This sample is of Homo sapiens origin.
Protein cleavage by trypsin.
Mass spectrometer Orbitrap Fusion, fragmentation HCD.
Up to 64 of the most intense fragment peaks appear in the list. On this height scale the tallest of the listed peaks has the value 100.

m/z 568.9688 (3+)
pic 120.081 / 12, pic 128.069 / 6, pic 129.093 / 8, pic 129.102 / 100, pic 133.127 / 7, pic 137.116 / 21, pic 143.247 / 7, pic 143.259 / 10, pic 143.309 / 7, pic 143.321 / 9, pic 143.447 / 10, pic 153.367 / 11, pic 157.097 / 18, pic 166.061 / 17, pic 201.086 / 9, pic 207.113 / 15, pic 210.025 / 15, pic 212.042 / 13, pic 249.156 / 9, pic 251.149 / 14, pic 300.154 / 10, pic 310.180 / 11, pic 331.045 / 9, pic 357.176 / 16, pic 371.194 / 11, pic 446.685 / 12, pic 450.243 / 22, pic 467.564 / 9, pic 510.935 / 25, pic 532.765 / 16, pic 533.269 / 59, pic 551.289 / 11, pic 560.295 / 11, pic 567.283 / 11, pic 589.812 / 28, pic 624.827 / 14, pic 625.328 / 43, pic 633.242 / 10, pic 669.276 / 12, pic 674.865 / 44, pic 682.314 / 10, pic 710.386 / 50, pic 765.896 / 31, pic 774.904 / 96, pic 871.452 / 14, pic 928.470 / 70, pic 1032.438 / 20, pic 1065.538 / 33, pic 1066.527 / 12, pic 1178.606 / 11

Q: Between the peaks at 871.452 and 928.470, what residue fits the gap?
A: Gap 57.018: glycine (G), residue mass 57.021.

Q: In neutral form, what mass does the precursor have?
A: The m/z less the proton mass (1.00728), all multiplied by 3, is 1703.885 Da.

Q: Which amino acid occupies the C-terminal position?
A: Arginine [R].

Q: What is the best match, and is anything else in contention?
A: GVEAVAIHGGK[Label:2H(4)]DQEER[Label:13C(6)]
Est. probability: 99%

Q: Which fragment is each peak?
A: a2 = 129.102, b2 = 157.097, internal-EA = 201.086, internal-IH = 251.149, internal-VEA = 300.154, y2 = 310.180, b4 = 357.176, internal-EAVA = 371.194, y9²⁺ = 533.269, y4 = 567.283, y10²⁺ = 589.812, b13-H2O²⁺ = 624.827, y11²⁺ = 625.328, y12²⁺ = 674.865, y5 = 682.314, y13²⁺ = 710.386, y14-H2O²⁺ = 765.896, y14²⁺ = 774.904, y7 = 871.452, y8 = 928.470, y9 = 1065.538, y10 = 1178.606

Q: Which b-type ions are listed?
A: b2 and b4.

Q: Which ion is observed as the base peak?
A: At m/z 129.102 the ion is a2, which denotes the first 2 residues (GV), charge 1+, minus CO.

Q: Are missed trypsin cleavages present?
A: It has none.

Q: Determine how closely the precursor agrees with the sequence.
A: Theoretical m/z 568.9685; mass error +0.6 ppm.